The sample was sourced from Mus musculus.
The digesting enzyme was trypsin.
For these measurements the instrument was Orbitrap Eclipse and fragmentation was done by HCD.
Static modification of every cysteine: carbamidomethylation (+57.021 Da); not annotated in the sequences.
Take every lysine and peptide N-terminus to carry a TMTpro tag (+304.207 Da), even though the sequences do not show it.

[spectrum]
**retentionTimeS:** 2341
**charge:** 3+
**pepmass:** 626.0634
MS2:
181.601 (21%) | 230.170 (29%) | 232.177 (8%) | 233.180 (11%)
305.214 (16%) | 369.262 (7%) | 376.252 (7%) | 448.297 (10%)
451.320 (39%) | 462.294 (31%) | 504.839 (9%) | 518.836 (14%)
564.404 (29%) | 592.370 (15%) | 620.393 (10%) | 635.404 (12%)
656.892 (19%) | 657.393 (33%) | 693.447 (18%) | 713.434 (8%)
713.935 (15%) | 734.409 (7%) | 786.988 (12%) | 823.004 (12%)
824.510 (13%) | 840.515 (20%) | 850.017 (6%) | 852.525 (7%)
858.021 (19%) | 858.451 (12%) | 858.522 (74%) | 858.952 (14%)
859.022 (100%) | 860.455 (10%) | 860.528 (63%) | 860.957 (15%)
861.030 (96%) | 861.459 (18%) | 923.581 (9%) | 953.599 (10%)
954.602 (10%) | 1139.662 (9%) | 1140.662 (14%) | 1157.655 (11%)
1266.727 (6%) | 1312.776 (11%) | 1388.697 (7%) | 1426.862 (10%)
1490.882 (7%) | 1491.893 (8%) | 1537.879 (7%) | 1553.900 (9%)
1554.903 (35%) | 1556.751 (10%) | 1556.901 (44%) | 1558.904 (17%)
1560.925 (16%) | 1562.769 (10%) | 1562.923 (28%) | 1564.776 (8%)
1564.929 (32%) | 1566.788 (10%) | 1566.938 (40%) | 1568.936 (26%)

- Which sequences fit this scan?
  1) KGEIFELK: near certain

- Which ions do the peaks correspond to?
  - tag ion, 305.214
- b1^2+, 369.262
- y1, 451.320
- b3^2+, 462.294
- b4^2+, 518.836
- y2, 564.404
- b5^2+, 592.370
- precursor-NH3^3+, 620.393
- b6^2+, 656.892
- y3, 693.447
- b7^2+, 713.434
- y4, 840.515
- b3, 923.581
- y5, 953.599
- y5 13C, 954.602
- y7, 1139.662
- b6, 1312.776

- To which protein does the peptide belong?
  AP-1 complex subunit beta-1 (Ap1b1, O35643), residues 12 to 19; number of other genes with the same peptide: 1.